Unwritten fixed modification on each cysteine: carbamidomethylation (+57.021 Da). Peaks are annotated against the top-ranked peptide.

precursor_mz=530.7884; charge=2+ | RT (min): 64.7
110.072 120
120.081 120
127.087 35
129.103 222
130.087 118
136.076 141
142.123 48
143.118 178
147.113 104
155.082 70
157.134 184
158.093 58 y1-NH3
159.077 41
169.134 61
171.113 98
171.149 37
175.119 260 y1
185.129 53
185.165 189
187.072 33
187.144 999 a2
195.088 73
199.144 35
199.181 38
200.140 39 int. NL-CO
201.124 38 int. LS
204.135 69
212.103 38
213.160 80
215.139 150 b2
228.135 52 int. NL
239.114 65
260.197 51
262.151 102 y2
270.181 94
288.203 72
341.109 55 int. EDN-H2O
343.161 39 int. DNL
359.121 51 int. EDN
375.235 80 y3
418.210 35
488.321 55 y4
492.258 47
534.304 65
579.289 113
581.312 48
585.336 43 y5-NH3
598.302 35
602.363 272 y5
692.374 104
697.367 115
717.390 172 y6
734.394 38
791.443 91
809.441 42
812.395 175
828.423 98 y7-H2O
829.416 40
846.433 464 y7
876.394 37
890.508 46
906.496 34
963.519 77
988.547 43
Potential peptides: {"TLEDNLLSR": 0.99}
Modifications: none
Theoretical neutral mass: 1059.5560 Da
Precursor error: +5.8 ppm
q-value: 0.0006
Order not shown by the fragments: T1-L2

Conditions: Derived from Mus musculus. Sample details: strain: C57BL/6J; material: isolated lung alveolar type 2 cells; genotype: Sftpc I73T knock-in (I73T/CreERT). Peptides were generated by digestion with trypsin. Acquisition: HCD on Q Exactive HF.